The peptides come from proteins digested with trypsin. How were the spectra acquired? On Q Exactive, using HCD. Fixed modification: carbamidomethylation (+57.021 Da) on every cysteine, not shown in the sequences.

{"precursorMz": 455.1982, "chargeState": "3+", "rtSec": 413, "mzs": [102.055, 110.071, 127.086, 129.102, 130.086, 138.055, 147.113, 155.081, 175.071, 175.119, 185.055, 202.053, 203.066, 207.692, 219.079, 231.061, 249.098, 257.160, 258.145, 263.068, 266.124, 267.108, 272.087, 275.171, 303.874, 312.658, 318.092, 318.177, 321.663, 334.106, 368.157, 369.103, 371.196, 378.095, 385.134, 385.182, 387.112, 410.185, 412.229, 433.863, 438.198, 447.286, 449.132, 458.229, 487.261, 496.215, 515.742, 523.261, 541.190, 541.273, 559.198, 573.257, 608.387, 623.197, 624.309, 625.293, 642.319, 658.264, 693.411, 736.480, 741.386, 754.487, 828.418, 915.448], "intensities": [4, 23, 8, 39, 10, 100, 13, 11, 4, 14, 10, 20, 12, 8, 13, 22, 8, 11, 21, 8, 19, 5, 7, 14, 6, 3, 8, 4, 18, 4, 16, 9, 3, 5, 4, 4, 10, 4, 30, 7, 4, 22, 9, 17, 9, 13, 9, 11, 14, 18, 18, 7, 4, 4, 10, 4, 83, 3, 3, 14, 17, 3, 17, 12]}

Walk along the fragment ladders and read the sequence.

Precursor: m/z 455.1982; charge: 3+; neutral mass: 1362.573 Da.

y series, C-terminal residue first, counted from water plus a proton (19.018):
y1 147.113: +128.095 = K
y2 275.171: +128.058 = Q
y3 412.229: +137.058 = H
y4 541.273: +129.044 = E
y5 642.319: +101.046 = T
y6 741.386: +99.067 = V
y7 828.418: +87.032 = S
y8 915.448: +87.030 = S
Taking the last y ion from MH+ leaves 448.13 = an unresolved gap

Starting from a proton (1.007), the b series reads from the N-terminus:
b2 219.079: +218.072 = possibly A + M(+15.99), or M + S (order not shown)
b3 334.106: +115.027 = D
b4 449.132: +115.026 = D
b6 623.197: +174.065 = a mass that would fit S + S

From these steps alone: [218.072 Da]DDSSVTEHQK.

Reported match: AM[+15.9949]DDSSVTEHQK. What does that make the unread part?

The gap of 218.072 is AM[+15.9949], calculated 218.073.
Total: 1362.572 Da calculated, 1362.573 Da from the precursor.

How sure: 99%
Fragment matches:
147.11,y1
275.17,y2
412.23,y3
541.27,y4
642.32,y5
321.66,y5^2
741.39,y6
371.20,y6^2
828.42,y7
915.45,y8
458.23,y8^2
515.74,y9^2
573.26,y10^2
219.08,b2
334.11,b3
449.13,b4
623.20,b6
129.10,y1-H2O
130.09,y1-NH3
257.16,y2-H2O
258.15,y2-NH3
523.26,y4-H2O
624.31,y5-H2O
625.29,y5-NH3
312.66,y5-H2O^2
155.08,b2-CH4SO
385.13,b4-CH4SO
559.20,b6-CH4SO
658.26,b7-CH4SO
433.86,precursor-CH4SO^3
175.07,int SS
185.06,int DS-H2O
203.07,int DS
231.06,int DD
249.10,int EH-H2O
263.07,int M[+15.9949]D
266.12,int HQ
267.11,int EH
318.09,int DDS
368.16,int TEH
378.10,int M[+15.9949]DD
496.22,int TEHQ
102.06,imm(E)
110.07,imm(H)